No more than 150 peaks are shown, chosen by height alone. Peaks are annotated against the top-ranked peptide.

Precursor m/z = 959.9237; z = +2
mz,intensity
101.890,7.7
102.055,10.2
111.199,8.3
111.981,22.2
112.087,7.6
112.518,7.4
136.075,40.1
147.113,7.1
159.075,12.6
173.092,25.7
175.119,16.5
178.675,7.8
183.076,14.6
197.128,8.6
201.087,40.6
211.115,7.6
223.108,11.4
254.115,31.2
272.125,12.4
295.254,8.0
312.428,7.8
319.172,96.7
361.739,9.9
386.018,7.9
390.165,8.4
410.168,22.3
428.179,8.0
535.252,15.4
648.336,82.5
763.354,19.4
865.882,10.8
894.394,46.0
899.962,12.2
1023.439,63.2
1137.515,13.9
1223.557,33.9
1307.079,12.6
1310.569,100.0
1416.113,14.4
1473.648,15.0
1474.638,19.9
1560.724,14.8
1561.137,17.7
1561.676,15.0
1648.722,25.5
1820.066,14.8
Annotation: y1 175.119, y3 319.172, y5 535.252, y6 648.336, y7 763.354, y8 894.394, y9 1023.439, y11 1223.557, y12 1310.569, y13 1473.648, b2 201.087, b3 272.125, b2-H2O 183.076, b3-H2O 254.115, b5-H2O 428.179, a1 102.055, a2 173.092, AS internal 159.075, imm. R-NH3 112.087, imm. Y 136.075
Matches:
1) EAASSYSSIEMDLTDGSR, probability 99%
Formula: C77H123N21O34S
Monoisotopic mass: 1917.8262 Da
Precursor mass error: +3.5 ppm
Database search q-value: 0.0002
Order taken from the database: E1-A2, S8-I9, T14-D15, G16-S17

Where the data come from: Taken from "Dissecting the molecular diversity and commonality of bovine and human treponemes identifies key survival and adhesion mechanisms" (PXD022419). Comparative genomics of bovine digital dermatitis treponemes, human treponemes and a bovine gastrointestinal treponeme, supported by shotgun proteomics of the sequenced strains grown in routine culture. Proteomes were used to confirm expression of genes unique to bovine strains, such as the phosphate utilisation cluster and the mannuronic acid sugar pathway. Conditions of this sample: organism: Treponema pedis; material: cell pellet. The protease here was trypsin. Data acquired on Q Exactive.